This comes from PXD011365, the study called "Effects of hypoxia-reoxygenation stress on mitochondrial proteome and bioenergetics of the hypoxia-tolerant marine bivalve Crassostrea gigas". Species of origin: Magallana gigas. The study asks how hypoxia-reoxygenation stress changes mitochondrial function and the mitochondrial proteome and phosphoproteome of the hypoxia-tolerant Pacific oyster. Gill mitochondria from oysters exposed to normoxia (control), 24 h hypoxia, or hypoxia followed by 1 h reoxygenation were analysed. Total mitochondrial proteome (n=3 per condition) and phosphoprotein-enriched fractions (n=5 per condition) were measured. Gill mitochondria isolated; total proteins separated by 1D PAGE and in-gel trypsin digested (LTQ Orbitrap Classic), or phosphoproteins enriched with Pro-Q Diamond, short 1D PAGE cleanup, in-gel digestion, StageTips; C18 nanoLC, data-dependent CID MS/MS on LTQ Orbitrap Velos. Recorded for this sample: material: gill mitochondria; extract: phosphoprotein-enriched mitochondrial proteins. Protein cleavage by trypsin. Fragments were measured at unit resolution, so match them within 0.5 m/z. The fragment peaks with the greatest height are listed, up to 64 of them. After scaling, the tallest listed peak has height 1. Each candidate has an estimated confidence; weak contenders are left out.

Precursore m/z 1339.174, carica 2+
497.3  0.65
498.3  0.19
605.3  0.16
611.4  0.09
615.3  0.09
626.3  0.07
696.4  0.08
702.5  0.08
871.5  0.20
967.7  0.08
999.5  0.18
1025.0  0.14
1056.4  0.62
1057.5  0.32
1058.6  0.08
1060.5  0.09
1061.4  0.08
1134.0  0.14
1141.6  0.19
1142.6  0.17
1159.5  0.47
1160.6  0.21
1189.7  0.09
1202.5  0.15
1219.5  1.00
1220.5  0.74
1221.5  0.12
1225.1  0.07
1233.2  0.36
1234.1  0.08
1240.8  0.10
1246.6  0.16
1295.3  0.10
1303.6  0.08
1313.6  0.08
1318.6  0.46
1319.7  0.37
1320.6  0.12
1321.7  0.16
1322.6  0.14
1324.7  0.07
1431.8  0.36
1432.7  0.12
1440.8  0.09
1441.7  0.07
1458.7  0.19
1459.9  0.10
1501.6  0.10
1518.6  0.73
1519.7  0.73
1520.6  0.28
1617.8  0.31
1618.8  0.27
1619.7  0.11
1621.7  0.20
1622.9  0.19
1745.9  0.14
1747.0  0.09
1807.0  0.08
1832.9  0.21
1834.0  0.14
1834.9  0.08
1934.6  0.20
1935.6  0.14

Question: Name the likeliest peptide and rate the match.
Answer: VISLTDDTSKVSLVYGQMNEPPGAR
P(correct): 99%

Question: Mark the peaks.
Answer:
y5	497.3
y6	626.3
y8	871.5
y9	999.5
y10	1056.4
y11	1219.5
y12	1318.6
y13	1431.8
y14	1518.6
y15	1617.8
y16	1745.9
y17	1832.9
y18^2	967.7
y19^2	1025.0
y22^2	1189.7
y23^2	1233.2
b10	1060.5
b11	1159.5
b12	1246.6
b14	1458.7
b15	1621.7
b17	1807.0
y11-NH3	1202.5
y14-NH3	1501.6
b6-H2O	611.4
b11-H2O	1141.6
b14-H2O	1440.8
y5 isotope	498.3
y10 isotope	1057.5
b10 isotope	1061.4
b11 isotope	1160.6
y11 isotope	1220.5
y12 isotope	1319.7
y13 isotope	1432.7
b14 isotope	1459.9
y14 isotope	1519.7
y15 isotope	1618.8
b15 isotope	1622.9
y16 isotope	1747.0
y17 isotope	1834.0

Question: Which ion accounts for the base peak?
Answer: You are looking at y11 at m/z 1219.5, which corresponds to the last 11 residues (YGQMNEPPGAR), charge 1+.

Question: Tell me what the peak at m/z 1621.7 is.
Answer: The identity of the m/z 1621.7 peak is b15: the first 15 residues (VISLTDDTSKVSLVY), charge 1+.

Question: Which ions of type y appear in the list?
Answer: y5, y6, y8, y9, y10, y11, y12, y13, y14, y15, y16, y17, y18, y19, y22 and y23.

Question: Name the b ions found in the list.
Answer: b10, b11, b12, b14, b15 and b17.